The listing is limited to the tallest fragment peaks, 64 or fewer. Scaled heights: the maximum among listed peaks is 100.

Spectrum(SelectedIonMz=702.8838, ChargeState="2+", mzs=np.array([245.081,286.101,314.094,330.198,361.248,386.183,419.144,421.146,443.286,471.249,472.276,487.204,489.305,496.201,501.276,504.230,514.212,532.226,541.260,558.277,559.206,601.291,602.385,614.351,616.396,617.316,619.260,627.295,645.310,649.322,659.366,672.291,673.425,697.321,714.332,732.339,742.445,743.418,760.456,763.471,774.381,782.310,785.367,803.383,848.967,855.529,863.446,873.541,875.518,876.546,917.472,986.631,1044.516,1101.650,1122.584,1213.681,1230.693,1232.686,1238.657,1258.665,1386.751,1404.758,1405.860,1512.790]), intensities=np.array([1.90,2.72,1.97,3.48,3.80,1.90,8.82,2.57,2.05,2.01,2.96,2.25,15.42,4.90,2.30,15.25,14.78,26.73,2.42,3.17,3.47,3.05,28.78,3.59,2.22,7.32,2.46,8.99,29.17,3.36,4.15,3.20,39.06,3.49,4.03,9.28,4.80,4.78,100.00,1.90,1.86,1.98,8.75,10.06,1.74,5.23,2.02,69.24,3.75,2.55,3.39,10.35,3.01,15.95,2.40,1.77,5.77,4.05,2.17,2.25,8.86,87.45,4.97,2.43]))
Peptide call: SSEDLLSALQK(hib)K
How sure: high
PTMs: hydroxyisobutyrylation on K11; Formula: C60H105N15O23; Mass error: +1.6 ppm; Matched intensity: 85%; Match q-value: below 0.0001; From protein: Unconventional myosin-VI (Myo6, Q64331); Protein positions: 905-916; Taxon: Mus musculus; Observed mass: 1403.753 Da
Annotated peaks: b3-H2O at 286.101 | y2 at 361.248 | b4 at 419.144 | int(EDLL) at 471.249 | y3-NH3 at 472.276 | y3 at 489.305 | a5 at 504.230 | b5-H2O at 514.212 | b5 at 532.226 | y4 at 602.385 | a6 at 617.316 | b6-H2O at 627.295 | b6 at 645.310 | y11++ at 659.366 | y5 at 673.425 | b7-H2O at 714.332 | b7 at 732.339 | y6-H2O at 742.445 | y6-NH3 at 743.418 | y6 at 760.456 | b8-H2O at 785.367 | b8 at 803.383 | y7-H2O at 855.529 | y7 at 873.541 | y8 at 986.631 | b10 at 1044.516 | y9 at 1101.650 | y10-NH3 at 1213.681 | y10 at 1230.693 | b11 at 1258.665 | prec at 1404.758

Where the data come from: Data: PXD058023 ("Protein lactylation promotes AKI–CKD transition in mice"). The sample material stems from Mus musculus. Sample conditions: material: kidney. Enzymatic digestion was performed using trypsin. Spectrometer: timsTOF Pro. Charge deconvolution was applied to those fragments whose charge was readable.